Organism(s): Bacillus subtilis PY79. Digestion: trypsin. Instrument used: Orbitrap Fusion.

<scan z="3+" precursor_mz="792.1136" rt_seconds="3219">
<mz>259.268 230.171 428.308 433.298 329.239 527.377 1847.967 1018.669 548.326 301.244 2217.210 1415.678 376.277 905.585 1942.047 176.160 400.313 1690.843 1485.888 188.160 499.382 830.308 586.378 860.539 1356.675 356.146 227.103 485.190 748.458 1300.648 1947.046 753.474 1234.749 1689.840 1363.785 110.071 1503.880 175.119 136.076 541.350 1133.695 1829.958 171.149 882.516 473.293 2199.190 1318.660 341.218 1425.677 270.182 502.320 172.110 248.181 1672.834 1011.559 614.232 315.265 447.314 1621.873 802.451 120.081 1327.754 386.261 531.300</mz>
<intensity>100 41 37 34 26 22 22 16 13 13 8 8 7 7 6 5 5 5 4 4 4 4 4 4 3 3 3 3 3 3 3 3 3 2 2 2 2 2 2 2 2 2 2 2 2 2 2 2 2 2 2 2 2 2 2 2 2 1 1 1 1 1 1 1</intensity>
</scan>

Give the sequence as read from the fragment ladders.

The 3+ precursor at m/z 792.1136 corresponds to a neutral mass of 2373.319 Da.

y ions: C-terminus first, starting mass water plus a proton (19.018):
y1 376.277: +357.259 = K(+229.16)
y2 433.298: +57.021 = G
y3 548.326: +115.028 = a mass that would fit D
y4 905.585: +357.259 = K(+229.16)
y5 1018.669: +113.084 = L/I
y6 1133.695: +115.026 = D
y7 1234.749: +101.054 = T
y8 1363.785: +129.036 = E
y10 1621.873: +258.088 = a mass that would fit E + E
y12 1847.967: +226.094 = maybe E + P; order not shown
y13 1947.046: +99.079 = V
Beyond the last y ion, up to the whole peptide (MH+): 427.28 = maybe P + T, or V + V, after taking off the terminal +229.16; order not shown

The b ions, taken from the N-terminus, build up from a proton (1.007):
b1 329.239: +328.232 = V with the terminal +229.16
b2 428.308: +99.069 = V
b3 527.377: +99.069 = V
b5 753.474: +226.097 = maybe E + P; order not shown
b6 882.516: +129.042 = E
b7 1011.559: +129.043 = E
b 1356.675: +345.116 = an open gap
b 1942.047: +585.372 = an open gap
Gap between the last b ion and the whole peptide (MH+, less water): 414.27 = maybe G + K(+229.16); order not shown

Sequence with mass gaps: [TMT6plex]-VVV[226.097 Da]EEETDLK[TMT6plex][115.028 Da]GK[TMT6plex]. Leu and Ile weigh the same, so both are written L.

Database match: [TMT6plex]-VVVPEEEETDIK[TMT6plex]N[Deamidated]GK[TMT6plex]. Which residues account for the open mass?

PE weighs 226.095, for the gap of 226.097.
N[Deamidated] weighs 115.027, for the gap of 115.028.
Calculated mass 2373.325 Da; observed 2373.319 Da.

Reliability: 0.99
Annotation: 376.277 y1 | 433.298 y2 | 548.326 y3 | 905.585 y4 | 1018.669 y5 | 1133.695 y6 | 1234.749 y7 | 1363.785 y8 | 1621.873 y10 | 1847.967 y12 | 1947.046 y13 | 329.239 b1 | 428.308 b2 | 527.377 b3 | 753.474 b5 | 882.516 b6 | 1011.559 b7 | 1356.675 b10 | 1942.047 b13 | 531.300 y3-NH3 | 1829.958 y12-H2O | 301.244 a1 | 400.313 a2 | 499.382 a3 | 227.103 internal PE | 356.146 internal PEE | 473.293 internal K[TMT6plex]N[Deamidated] | 485.190 internal PEEE | 586.378 internal DIK[TMT6plex] | 614.232 internal PEEEE | 230.171 cleaved tag